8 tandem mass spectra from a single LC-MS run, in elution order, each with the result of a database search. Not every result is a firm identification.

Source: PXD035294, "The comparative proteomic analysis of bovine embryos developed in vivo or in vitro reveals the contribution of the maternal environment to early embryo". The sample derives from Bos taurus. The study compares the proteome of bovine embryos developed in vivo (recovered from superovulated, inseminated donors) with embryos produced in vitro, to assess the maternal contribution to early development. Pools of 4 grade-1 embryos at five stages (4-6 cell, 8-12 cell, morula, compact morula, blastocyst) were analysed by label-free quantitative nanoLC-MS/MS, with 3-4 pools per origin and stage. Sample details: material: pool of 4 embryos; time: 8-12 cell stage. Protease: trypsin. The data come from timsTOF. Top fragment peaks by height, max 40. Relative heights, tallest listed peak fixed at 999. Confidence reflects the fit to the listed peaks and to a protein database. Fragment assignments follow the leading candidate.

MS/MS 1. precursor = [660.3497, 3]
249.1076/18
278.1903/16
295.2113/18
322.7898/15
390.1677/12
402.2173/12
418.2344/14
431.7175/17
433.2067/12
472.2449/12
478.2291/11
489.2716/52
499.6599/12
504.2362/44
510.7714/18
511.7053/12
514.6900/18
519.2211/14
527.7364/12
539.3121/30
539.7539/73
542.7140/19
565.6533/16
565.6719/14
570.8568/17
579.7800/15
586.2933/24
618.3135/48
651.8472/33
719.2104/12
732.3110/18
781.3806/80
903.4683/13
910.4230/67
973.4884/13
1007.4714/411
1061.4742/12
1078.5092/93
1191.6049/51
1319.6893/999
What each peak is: no assignments
Sequence: no confident match

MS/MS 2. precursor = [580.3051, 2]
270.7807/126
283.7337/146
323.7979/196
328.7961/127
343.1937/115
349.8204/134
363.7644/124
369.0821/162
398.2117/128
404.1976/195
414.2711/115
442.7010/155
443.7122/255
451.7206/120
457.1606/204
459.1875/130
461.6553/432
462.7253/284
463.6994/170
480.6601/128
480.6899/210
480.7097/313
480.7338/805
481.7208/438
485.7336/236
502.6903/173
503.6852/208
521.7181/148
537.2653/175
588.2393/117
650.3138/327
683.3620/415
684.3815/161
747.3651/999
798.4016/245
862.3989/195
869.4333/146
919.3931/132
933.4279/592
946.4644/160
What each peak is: 650.3138 (y5) | 747.3651 (y6 +P) | 862.3989 (y7 +D) | 933.4279 (y8 +A) | 404.1976 (y3-H2O) | 798.4016 (y7-CH4SO) | 869.4333 (y8-CH4SO)
Sequence: ILADPLDQM(ox)K
How sure: very likely
Elemental formula: C50H86N12O17S | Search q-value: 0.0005 | Protein: Reticulon (RTN1, E1BP30) | Order not shown by the fragments: L6-K10

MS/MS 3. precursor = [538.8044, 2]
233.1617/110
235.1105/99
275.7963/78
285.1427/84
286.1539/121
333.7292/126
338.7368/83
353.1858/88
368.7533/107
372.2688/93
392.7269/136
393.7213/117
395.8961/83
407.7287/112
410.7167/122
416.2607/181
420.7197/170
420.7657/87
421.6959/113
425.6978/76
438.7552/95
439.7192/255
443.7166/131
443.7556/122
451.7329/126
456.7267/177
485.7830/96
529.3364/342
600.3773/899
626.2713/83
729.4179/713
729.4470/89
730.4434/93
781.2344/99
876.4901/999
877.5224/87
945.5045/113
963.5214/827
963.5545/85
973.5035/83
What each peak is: 416.2607 (y3 +LQR) | 529.3364 (y4 +L) | 600.3773 (y5 +A) | 729.4179 (y6 +E) | 876.4901 (y7 +F) | 438.7552 (y7++) | 963.5214 (y8 +S) | 286.1539 (y2-NH3) | 945.5045 (y8-H2O)
Sequence: ISFEALLQR
How sure: near certain
Elemental formula: C49H81N13O14 | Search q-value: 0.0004 | Protein: Protein transport protein Sec31B (SEC31B, E1BLS3) | Order not shown by the fragments: L7-R9

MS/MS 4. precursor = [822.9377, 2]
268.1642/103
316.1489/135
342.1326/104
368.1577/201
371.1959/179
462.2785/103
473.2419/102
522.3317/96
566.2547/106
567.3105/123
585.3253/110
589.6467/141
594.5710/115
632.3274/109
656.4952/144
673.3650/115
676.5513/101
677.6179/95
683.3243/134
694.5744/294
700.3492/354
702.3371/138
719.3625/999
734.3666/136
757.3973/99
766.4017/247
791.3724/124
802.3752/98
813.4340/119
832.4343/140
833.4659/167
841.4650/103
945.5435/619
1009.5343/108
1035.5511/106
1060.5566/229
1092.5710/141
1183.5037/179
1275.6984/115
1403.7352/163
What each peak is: 632.3274 (y5) | 719.3625 (y6 +S) | 945.5435 (y8 +LL) | 1060.5566 (y9 +D) | 1403.7352 (y12 +ETL) | 766.4017 (y13++ +Q) | 371.1959 (b3 +LQE) | 585.3253 (b5 +TL) | 700.3492 (b6 +D) | 813.4340 (b7 +L) | 702.3371 (y6-NH3) | 757.3973 (y13-H2O++) | 567.3105 (b5-H2O) | 683.3243 (b6-NH3)
Sequence: LQETLDLLSSQELR
How sure: near certain
Elemental formula: C70H121N19O26 | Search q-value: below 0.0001 | Protein: Caspase-15 (LOC515736, Q3T2L0) | Order not shown by the fragments: T4-L5, S10-R14

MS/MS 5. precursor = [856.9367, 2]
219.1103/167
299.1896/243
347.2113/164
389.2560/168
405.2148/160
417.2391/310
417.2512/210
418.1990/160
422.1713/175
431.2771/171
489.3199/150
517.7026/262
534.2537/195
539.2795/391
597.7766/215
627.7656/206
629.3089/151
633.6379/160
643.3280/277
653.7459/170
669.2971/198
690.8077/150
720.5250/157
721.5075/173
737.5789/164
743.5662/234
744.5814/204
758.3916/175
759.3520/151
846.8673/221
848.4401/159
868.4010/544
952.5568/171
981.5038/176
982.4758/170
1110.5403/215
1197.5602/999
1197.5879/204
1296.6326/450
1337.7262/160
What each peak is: 539.2795 (y4) | 868.4010 (y7 +EEA) | 981.5038 (y8 +L) | 1110.5403 (y9 +E) | 1197.5602 (y10 +S) | 1296.6326 (y11 +V) | 417.2512 (b4) | 389.2560 (a4) | 848.4401 (precursor-NH3++) | 405.2148 (internal FAVS)
Sequence: VVFAVSELEEATYQK
How sure: very likely
Elemental formula: C78H121N17O26 | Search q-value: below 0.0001 | Protein: Ganglioside-induced differentiation-associated protein 2 (GDAP2, Q2KIX2) | Order not shown by the fragments: V1-A4, E9-A11, T12-K15

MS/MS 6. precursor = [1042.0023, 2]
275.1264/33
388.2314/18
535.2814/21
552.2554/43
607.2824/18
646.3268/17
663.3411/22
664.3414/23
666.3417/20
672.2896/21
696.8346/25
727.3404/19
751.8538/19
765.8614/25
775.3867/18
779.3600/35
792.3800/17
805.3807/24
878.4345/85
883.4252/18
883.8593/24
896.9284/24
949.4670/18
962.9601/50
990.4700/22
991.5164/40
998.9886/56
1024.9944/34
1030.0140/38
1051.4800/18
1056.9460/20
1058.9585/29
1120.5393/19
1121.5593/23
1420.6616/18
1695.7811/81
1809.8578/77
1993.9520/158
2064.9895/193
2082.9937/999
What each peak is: 388.2314 (y3 +NVR) | 646.3268 (y5 +EE) | 1695.7811 (b13) | 1809.8578 (b14 +N) | 1420.6616 (b11-NH3)
Sequence: VRYLDRYYHNGEENVR
How sure: toss-up

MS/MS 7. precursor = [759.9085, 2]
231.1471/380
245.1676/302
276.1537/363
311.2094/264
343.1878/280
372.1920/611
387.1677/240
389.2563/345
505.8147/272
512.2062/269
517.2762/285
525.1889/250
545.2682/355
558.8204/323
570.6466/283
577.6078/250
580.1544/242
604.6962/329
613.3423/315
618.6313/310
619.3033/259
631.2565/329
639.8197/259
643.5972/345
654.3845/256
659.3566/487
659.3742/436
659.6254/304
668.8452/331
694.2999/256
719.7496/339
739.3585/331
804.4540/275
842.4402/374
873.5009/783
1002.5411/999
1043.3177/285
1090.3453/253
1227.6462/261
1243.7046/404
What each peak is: 659.3742 (y6) | 873.5009 (y8 +TL) | 1002.5411 (y9 +E) | 1243.7046 (y11 +QL) | 517.2762 (b4) | 613.3423 (y11-H2O++) | 387.1677 (b3-NH3) | 842.4402 (b7-H2O) | 1227.6462 (b11-NH3)
Sequence: QFQLETLEAALQK
How sure: very likely
Elemental formula: C68H111N17O22 | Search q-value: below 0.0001 | Protein: Centromere protein F (CENPF, A0AAA9SYD6) | Order not shown by the fragments: Q1-F2, Q3-L4, T6-L7, E8-K13

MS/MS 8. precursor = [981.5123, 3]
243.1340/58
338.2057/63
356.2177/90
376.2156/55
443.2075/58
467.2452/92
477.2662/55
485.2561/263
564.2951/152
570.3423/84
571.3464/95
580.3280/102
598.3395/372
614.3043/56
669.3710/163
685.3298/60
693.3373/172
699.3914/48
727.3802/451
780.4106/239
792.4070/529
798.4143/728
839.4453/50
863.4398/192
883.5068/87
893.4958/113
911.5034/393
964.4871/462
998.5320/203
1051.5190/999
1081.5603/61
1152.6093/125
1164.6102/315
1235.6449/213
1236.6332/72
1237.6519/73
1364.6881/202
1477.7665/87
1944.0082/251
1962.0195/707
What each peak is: no assignments
Sequence: no peptide assigned
Some peaks fit a peptide that may have been co-isolated: ELLELEALSTAVESTGTAK, 2+, precursor 981.51. Ions: 243.1340 (b2) | 356.2177 (b3) | 477.2662 (y5) | 564.2951 (y6) | 693.3373 (y7) | 792.4070 (y8) | 911.5034 (b8) | 1164.6102 (y12) | 1235.6449 (y13) | 1364.6881 (y14) | 1477.7665 (y15)